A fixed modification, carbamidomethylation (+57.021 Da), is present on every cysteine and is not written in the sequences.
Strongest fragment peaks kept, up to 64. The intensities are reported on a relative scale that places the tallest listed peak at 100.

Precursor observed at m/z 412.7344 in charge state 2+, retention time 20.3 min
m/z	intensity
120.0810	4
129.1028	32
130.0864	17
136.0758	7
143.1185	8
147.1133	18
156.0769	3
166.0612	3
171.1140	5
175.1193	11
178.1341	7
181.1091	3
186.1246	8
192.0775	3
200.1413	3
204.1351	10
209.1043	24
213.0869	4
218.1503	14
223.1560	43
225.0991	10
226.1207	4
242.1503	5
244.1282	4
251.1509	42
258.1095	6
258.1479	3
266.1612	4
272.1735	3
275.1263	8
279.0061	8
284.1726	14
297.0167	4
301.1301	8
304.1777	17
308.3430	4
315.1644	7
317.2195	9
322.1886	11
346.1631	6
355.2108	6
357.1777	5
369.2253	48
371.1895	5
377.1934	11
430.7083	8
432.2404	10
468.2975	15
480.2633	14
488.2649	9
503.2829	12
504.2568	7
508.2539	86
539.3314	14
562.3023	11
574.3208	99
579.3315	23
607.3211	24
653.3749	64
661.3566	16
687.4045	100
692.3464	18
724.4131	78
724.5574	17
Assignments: 687.4045: y7 | 574.3208: y6 | 508.2539: b5 | 223.1560: a2 | 251.1509: b2 | 129.1028: y1-H2O | 607.3211: b6 | 147.1133: y1 | 304.1777: b3-H2O | 130.0864: y1-NH3 | 218.1503: y2 | 503.2829: y5 | 322.1886: b3 | 317.2195: y3 | 143.1185: int(VA-CO) | 258.1095: int(AGE) | 357.1777: int(AGEV) | 171.1140: int(VA) | 242.1503: int(LAG) | 200.1413: y2-H2O
First choice: HLAGEVAK
Probability: 0.99
Modified residues: none
Calculated mass: 823.4552 Da
Intensity explained: 50%
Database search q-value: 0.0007
Protein: 26S proteasome non-ATPase regulatory subunit 2 (PSMD2, Q13200)
Position in protein: 161-168
Protein's organism: Homo sapiens
Precursor neutral mass: 823.454 Da
Stretches of unproven order: G4-E5

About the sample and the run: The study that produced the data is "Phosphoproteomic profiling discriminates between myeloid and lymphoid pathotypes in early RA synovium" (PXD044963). The sample material stems from Homo sapiens. The peptides come from proteins digested with trypsin. Acquisition was done on Q Exactive.